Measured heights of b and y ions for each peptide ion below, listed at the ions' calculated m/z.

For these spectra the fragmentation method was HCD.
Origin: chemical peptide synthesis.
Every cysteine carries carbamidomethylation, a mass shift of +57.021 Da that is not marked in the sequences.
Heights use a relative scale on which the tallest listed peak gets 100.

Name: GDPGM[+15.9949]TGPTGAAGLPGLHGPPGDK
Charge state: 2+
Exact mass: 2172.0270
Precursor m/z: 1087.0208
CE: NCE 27
416.214, 2 <y4>; 474.165, 4 <b5>; 513.267, 8 <y5>; 570.288, 12 <y6>; 575.213, 4 <b6>
632.234, 3 <b7>; 707.347, 6 <y7>; 799.918, 2 <y18(2+)>; 830.335, 1 <b9>; 850.442, 5 <y19(2+)>
877.453, 1 <y9>; 923.959, 1 <y20(2+)>; 927.944, 4 <b21(2+)>; 958.393, 4 <b11>; 974.505, 29 <y10>
1000.997, 100 <y22(2+)>; 1013.968, 3 <b23(2+)>; 1029.431, 3 <b12>; 1144.611, 8 <y12>; 1199.536, 7 <b14>
1215.648, 7 <y13>; 1286.685, 2 <y14>; 1343.707, 6 <y15>; 1541.807, 6 <y17>; 1598.828, 6 <y18>
1603.753, 3 <b18>; 1660.775, 1 <b19>; 1699.876, 3 <y19>

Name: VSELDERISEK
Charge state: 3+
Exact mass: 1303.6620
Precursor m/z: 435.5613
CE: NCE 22
147.113, 3 <y1>; 187.108, 8 <b2>; 276.155, 1 <y2>; 316.150, 1 <b3>; 316.690, 1 <y5(2+)>
363.187, 1 <y3>; 381.211, 13 <y6(2+)>; 429.234, 4 <b4>; 438.725, 4 <y7(2+)>; 476.271, 1 <y4>
495.267, 10 <y8(2+)>; 544.261, 1 <b5>; 559.788, 42 <y9(2+)>; 579.786, 1 <b10(2+)>; 603.304, 100 <y10(2+)>
632.373, 1 <y5>; 761.415, 1 <y6>; 876.442, 1 <y7>; 989.526, 1 <y8>

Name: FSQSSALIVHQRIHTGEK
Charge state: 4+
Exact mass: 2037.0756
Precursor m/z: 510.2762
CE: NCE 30
147.113, 50 <y1>; 235.108, 40 <b2>; 333.177, 9 <y3>; 369.200, 8 <y9(3+)>; 402.223, 9 <y10(3+)>
434.225, 21 <y4>; 477.612, 12 <y12(3+)>; 484.767, 7 <y8(2+)>; 501.291, 16 <y13(3+)>; 530.302, 19 <y14(3+)>
553.297, 81 <y9(2+)>; 559.313, 30 <y15(3+)>; 571.283, 13 <y5>; 602.831, 89 <y10(2+)>; 659.373, 100 <y11(2+)>
715.915, 55 <y12(2+)>; 751.434, 49 <y13(2+)>; 794.950, 53 <y14(2+)>; 838.466, 94 <y15(2+)>

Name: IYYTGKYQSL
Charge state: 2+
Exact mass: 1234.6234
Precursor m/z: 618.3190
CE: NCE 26
132.102, 4 <y1>; 219.134, 13 <y2>; 277.155, 61 <b2>; 347.193, 1 <y3>; 398.714, 1 <y7(2+)>
440.218, 8 <b3>; 480.245, 5 <y8(2+)>; 509.256, 1 <b8(2+)>; 510.256, 2 <y4>; 541.266, 4 <b4>
552.772, 7 <b9(2+)>; 561.777, 2 <y9(2+)>; 598.287, 1 <b5>; 638.351, 3 <y5>; 695.372, 27 <y6>
726.382, 1 <b6>; 796.420, 41 <y7>; 889.445, 2 <b7>; 959.483, 100 <y8>; 1017.504, 7 <b8>
1104.536, 5 <b9>; 1122.547, 17 <y9>

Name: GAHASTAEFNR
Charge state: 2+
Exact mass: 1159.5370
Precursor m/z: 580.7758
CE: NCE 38
129.066, 1 <b2>; 175.119, 24 <y1>; 266.125, 100 <b3>; 289.162, 4 <y2>; 337.162, 19 <b4>
424.194, 5 <b5>; 436.230, 20 <y3>; 516.747, 16 <y9(2+)>; 525.242, 1 <b6>; 552.265, 1 <y10(2+)>
565.273, 6 <y4>; 596.279, 1 <b7>; 636.310, 12 <y5>; 725.321, 2 <b8>; 737.358, 18 <y6>
824.390, 75 <y7>; 872.390, 1 <b9>; 895.427, 78 <y8>; 1032.486, 2 <y9>

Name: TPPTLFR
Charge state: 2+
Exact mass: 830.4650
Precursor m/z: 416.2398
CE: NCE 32
175.119, 6 <y1>; 199.108, 12 <b2>; 296.160, 1 <b3>; 317.190, 14 <y5(2+)>; 322.187, 2 <y2>
365.716, 24 <y6(2+)>; 435.271, 6 <y3>; 536.319, 15 <y4>; 633.372, 100 <y5>; 730.425, 4 <y6>

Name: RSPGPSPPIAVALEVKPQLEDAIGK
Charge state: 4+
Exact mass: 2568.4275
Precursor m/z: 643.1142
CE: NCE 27
147.113, 17 <y1>; 159.113, 6 <y3(2+)>; 204.134, 13 <y2>; 244.140, 8 <b2>; 248.137, 4 <b5(2+)>
291.653, 9 <b6(2+)>; 340.180, 38 <b7(2+)>; 388.255, 5 <y4>; 388.706, 50 <b8(2+)>; 398.215, 11 <b4>
445.248, 17 <b9(2+)>; 480.608, 3 <y13(3+)>; 480.767, 64 <b10(2+)>; 485.764, 11 <y9(2+)>; 530.301, 39 <b11(2+)>
549.811, 12 <y10(2+)>; 565.819, 40 <b12(2+)>; 566.330, 22 <b17(3+)>; 582.299, 86 <b6>; 599.346, 26 <y11(2+)>
632.325, 11 <y6>; 663.386, 91 <y19(3+)>; 663.867, 39 <y12(2+)>; 679.352, 41 <b7>; 720.409, 98 <y13(2+)>
745.409, 10 <y7>; 755.927, 100 <y14(2+)>; 805.462, 43 <y15(2+)>; 840.980, 50 <y16(2+)>; 889.489, 15 <b9>
897.522, 12 <y17(2+)>; 946.049, 32 <y18(2+)>; 960.526, 25 <b10>; 970.520, 28 <y9>; 994.575, 10 <y19(2+)>

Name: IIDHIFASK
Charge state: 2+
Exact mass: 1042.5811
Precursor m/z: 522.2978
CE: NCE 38
147.113, 43 <y1>; 227.175, 11 <b2>; 234.145, 63 <y2>; 240.134, 1 <b4(2+)>; 305.182, 31 <y3>
342.202, 5 <b3>; 351.700, 32 <y6(2+)>; 409.214, 22 <y7(2+)>; 452.250, 100 <y4>; 465.756, 13 <y8(2+)>
479.261, 66 <b4>; 565.334, 48 <y5>; 592.345, 21 <b5>; 702.393, 29 <y6>; 739.414, 9 <b6>
810.451, 3 <b7>; 817.420, 48 <y7>; 930.504, 13 <y8>

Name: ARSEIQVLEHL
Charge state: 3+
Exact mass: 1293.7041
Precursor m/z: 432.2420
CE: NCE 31
132.102, 5 <y1>; 222.614, 3 <b4(2+)>; 228.146, 4 <b2>; 256.147, 4 <y4(2+)>; 269.161, 47 <y2>
315.178, 5 <b3>; 398.203, 17 <y3>; 444.220, 100 <b4>; 511.287, 25 <y4>; 557.304, 39 <b5>
610.356, 18 <y5>; 685.363, 18 <b6>; 738.414, 3 <y6>

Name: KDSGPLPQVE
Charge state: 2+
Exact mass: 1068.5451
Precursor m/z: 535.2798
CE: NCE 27
148.060, 38 <y1>; 244.129, 4 <b2>; 247.129, 49 <y2>; 299.663, 1 <b6(2+)>; 331.161, 2 <b3>
348.190, 5 <b7(2+)>; 375.187, 3 <y3>; 388.183, 2 <b4>; 412.219, 29 <b8(2+)>; 461.753, 18 <b9(2+)>
472.240, 68 <y4>; 485.235, 2 <b5>; 585.324, 1 <y5>; 598.320, 100 <b6>; 682.377, 1 <y6>
695.372, 6 <b7>; 739.398, 1 <y7>; 823.431, 74 <b8>; 826.430, 1 <y8>; 922.499, 21 <b9>

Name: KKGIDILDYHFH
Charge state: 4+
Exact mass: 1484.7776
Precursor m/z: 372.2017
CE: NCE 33
129.102, 32 <b2(2+)>; 143.106, 1 <b4(3+)>; 156.077, 100 <y1>; 157.613, 1 <b3(2+)>; 214.155, 1 <b4(2+)>
220.606, 41 <y3(2+)>; 257.197, 6 <b2>; 271.668, 6 <b5(2+)>; 277.798, 1 <y6(3+)>; 302.137, 68 <y4(2+)>
303.145, 75 <y2>; 314.219, 18 <b3>; 315.492, 1 <y7(3+)>; 328.211, 3 <b6(2+)>; 359.651, 30 <y5(2+)>
416.193, 18 <y6(2+)>; 427.303, 4 <b4>; 440.204, 34 <y3>; 453.235, 1 <y11(3+)>; 472.735, 1 <y7(2+)>
530.248, 2 <y8(2+)>; 542.330, 10 <b5>; 603.267, 18 <y4>; 655.414, 5 <b6>; 718.294, 31 <y5>
768.498, 1 <b7>; 831.378, 11 <y6>